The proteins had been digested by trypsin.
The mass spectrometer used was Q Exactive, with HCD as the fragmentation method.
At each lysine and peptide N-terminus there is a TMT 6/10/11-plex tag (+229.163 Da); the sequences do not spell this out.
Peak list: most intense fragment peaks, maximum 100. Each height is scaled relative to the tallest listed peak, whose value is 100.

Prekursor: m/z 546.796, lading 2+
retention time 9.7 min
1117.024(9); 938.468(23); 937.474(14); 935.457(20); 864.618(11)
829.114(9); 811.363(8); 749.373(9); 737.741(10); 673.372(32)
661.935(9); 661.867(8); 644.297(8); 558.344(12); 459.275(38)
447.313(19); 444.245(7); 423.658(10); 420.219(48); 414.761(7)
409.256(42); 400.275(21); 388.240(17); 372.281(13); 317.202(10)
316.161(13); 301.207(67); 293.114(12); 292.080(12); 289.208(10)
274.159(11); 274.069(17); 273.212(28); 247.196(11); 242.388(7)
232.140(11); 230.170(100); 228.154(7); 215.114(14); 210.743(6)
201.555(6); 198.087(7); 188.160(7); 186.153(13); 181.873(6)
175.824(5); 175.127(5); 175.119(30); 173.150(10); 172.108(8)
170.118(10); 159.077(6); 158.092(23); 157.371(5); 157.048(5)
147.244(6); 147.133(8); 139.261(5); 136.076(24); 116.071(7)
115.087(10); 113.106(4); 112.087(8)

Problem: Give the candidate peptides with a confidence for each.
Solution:
- SAAVDSTGR, probability 99%

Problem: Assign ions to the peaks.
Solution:
| m/z | ion |
|---|---|
| 175.119 | y1 |
| 232.140 | y2 |
| 420.219 | y4 |
| 317.202 | b1 |
| 388.240 | b2 |
| 459.275 | b3 |
| 558.344 | b4 |
| 673.372 | b5 |
| 158.092 | y1-NH3 |
| 215.114 | y2-NH3 |
| 316.161 | y3-NH3 |
| 289.208 | a1 |
| 112.087 | Imm-R-NH3 |
| 230.170 | tag ion |

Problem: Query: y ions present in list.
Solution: y1, y2 and y4.